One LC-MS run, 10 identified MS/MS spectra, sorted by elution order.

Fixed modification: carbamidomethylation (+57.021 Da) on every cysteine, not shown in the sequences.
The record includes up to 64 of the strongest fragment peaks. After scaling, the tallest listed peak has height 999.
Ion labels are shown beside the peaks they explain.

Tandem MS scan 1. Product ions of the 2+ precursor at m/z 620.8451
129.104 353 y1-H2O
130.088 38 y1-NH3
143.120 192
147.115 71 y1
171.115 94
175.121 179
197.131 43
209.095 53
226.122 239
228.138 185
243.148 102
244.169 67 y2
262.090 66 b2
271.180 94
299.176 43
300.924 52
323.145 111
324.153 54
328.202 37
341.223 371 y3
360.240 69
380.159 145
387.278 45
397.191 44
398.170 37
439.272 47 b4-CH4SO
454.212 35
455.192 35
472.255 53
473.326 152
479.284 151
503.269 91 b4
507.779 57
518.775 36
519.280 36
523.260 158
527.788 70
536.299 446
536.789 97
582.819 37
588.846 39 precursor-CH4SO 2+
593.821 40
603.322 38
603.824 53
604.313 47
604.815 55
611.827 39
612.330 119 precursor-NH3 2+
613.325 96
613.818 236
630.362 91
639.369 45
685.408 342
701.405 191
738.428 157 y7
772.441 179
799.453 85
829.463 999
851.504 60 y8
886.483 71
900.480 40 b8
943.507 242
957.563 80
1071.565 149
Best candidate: M(+15.99)NKLPQATPPK, highly likely
PTMs: oxidation on M1
Organism: Carnobacterium maltaromaticum

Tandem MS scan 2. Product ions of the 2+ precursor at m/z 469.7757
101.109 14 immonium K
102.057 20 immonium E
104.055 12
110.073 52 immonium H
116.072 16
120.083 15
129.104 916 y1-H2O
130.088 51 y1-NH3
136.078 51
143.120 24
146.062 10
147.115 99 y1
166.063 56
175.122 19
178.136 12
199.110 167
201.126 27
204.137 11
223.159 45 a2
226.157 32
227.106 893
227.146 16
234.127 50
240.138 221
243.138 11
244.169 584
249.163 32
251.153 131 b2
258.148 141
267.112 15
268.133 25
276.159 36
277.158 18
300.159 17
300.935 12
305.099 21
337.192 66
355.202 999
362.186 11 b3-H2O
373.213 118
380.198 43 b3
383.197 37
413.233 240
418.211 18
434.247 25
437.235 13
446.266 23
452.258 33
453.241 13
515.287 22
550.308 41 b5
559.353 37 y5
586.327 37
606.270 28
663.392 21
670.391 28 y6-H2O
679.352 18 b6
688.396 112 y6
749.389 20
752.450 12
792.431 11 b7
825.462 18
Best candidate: HLEAVEIK, highly likely
PTMs: none
Organism: Carnobacterium maltaromaticum

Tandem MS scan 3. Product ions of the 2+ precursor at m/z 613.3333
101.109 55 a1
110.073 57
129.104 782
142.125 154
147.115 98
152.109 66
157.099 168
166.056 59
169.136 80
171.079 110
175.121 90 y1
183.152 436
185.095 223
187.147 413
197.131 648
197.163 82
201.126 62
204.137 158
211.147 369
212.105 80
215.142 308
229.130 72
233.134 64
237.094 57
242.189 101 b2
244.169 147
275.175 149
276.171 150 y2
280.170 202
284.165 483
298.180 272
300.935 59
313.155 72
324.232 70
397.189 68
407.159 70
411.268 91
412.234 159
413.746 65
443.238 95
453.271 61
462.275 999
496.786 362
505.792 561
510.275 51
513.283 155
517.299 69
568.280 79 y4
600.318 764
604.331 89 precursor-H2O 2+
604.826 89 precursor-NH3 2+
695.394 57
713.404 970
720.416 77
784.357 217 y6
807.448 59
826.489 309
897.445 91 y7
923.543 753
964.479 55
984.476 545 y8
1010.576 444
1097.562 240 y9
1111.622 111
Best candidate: KLSISEYETR, highly likely
PTMs: none
Organism: Carnobacterium maltaromaticum
Likely interfering peptide: LTSPIISTHAGK, charge 2, m/z 612.86; its peaks: 147.115 (y1); 204.137 (y2); 215.142 (b2); 275.175 (y3); 412.234 (y4); 513.283 (y5); 600.318 (y6); 713.404 (y7); 826.489 (y8); 923.543 (y9); 1010.576 (y10); 1111.622 (y11)

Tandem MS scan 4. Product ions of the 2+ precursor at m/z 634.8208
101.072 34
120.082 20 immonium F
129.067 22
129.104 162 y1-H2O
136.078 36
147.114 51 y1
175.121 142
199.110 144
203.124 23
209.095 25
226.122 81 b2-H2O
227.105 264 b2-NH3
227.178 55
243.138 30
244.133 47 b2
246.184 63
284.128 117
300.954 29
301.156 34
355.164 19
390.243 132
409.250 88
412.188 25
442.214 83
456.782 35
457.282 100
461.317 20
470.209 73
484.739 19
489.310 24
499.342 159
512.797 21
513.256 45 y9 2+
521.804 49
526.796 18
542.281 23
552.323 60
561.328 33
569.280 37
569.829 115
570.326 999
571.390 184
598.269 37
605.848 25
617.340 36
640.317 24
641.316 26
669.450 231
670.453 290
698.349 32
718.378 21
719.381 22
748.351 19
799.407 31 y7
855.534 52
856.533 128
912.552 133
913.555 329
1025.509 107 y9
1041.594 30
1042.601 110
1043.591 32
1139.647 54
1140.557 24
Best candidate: KDPETGEFFAK, highly likely
PTMs: none
Likely interfering peptide: GAPEGWVAPVKR, charge 2, m/z 633.86; its peaks: 129.067 (b2); 175.121 (y1); 355.164 (b4); 412.188 (b5); 499.342 (y4); 598.269 (b6); 669.450 (y6); 855.534 (y7); 912.552 (y8); 1041.594 (y9)

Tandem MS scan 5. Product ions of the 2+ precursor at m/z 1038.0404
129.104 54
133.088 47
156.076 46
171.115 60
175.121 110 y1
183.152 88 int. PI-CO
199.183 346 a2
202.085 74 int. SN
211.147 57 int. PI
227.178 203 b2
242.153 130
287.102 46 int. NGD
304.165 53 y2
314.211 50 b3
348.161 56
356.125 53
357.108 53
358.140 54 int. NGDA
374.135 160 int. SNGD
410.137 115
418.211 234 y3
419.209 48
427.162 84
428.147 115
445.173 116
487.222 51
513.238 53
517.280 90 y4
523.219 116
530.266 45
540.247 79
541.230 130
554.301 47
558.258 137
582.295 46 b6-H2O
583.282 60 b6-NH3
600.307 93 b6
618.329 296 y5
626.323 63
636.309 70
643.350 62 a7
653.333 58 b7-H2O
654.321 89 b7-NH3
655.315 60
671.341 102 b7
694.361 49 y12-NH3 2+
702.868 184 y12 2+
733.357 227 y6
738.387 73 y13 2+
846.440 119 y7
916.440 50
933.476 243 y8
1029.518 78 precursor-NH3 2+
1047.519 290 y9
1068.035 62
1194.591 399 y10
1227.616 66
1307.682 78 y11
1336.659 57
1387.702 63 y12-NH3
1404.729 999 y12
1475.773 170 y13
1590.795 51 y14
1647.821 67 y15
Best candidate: IISNGDAPIFNSLDTVNER, almost certain
PTMs: none
Organism: Carnobacterium maltaromaticum

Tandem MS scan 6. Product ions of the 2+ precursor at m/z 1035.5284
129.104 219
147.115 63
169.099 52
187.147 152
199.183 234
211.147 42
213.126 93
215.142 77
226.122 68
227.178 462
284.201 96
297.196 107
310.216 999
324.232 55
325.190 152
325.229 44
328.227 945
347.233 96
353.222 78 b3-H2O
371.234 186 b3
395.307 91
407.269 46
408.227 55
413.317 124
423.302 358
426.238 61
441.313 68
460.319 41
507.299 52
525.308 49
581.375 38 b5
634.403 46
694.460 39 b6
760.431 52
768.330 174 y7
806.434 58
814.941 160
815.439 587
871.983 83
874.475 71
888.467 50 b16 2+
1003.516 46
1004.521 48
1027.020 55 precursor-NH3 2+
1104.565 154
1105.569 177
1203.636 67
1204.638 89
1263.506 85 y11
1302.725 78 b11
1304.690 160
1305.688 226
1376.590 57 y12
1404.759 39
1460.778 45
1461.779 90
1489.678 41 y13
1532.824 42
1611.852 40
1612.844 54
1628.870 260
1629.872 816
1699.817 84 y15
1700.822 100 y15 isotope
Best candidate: KIEPILINEDHPFGGDFE, highly likely
PTMs: none
Organism: Carnobacterium maltaromaticum

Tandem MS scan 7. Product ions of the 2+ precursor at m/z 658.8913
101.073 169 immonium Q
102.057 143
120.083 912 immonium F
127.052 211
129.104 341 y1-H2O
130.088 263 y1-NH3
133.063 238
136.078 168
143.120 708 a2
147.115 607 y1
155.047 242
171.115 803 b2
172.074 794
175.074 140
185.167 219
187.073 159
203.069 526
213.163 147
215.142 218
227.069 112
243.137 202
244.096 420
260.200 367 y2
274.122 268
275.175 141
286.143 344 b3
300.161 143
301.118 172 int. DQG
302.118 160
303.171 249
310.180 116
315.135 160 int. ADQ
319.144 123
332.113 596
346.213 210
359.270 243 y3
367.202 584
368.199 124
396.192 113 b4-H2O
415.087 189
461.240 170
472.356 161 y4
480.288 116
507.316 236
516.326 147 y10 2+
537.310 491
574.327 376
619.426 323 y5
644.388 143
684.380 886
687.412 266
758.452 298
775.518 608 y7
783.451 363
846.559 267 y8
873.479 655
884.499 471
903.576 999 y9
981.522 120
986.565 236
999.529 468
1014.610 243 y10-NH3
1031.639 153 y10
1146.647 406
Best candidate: VADQGAGVFLVIK, almost certain
PTMs: none
Organism: Carnobacterium maltaromaticum

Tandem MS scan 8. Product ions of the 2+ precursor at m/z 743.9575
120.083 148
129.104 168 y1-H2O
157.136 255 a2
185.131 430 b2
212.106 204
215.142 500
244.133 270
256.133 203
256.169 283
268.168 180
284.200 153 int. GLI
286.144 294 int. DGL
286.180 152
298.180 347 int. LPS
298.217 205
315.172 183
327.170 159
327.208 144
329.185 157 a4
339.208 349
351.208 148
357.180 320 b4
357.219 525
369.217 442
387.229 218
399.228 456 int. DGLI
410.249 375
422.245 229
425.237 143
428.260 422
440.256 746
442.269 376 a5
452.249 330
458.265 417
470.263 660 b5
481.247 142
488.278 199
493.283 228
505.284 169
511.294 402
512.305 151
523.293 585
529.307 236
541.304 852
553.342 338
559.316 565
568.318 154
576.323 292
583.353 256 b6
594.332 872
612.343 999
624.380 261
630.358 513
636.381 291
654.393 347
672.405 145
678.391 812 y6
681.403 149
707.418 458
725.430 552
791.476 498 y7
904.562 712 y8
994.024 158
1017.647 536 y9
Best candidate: LADGLIILPSYLAK, highly likely
PTMs: none
Organism: Carnobacterium maltaromaticum

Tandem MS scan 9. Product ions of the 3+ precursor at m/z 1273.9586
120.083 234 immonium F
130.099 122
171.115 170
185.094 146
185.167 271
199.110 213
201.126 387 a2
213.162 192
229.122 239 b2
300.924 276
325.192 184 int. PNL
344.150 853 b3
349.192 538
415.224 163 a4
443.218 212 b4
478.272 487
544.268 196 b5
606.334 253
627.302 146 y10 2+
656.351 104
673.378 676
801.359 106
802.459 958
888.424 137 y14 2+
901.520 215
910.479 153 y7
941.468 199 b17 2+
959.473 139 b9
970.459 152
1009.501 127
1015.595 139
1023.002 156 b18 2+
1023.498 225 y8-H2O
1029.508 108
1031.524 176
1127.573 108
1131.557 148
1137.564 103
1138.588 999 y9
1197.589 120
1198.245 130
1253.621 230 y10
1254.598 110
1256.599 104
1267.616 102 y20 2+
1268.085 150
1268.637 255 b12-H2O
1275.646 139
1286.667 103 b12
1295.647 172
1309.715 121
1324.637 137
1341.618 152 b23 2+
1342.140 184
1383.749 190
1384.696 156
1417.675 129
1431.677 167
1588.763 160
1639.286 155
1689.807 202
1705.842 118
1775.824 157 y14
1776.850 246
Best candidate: DIDVTTSNLVDISNKEHYPFFMDPMPNLYFTR, highly likely
PTMs: none
Organism: Carnobacterium maltaromaticum

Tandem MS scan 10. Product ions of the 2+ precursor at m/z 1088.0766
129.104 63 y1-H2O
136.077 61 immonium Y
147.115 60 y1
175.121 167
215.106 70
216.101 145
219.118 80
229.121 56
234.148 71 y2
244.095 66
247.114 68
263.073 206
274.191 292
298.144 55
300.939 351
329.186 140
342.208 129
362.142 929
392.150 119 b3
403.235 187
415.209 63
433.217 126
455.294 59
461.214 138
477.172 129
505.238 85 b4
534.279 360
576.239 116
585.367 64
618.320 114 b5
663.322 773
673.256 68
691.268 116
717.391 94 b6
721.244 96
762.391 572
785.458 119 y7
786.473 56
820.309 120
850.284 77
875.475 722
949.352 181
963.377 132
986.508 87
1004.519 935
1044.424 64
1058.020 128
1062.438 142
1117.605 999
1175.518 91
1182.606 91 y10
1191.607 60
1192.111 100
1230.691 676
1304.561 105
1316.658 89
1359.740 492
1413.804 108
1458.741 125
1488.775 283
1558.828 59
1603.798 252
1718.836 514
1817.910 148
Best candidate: EFDLLVYLMEHPNQVLSK, highly likely
PTMs: none
Organism: Carnobacterium maltaromaticum

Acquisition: The sample: material: bacterial cells; medium: meat simulation medium; time: exponential growth phase. Protein cleavage by trypsin. Instrument: Q Exactive HF-X, HCD.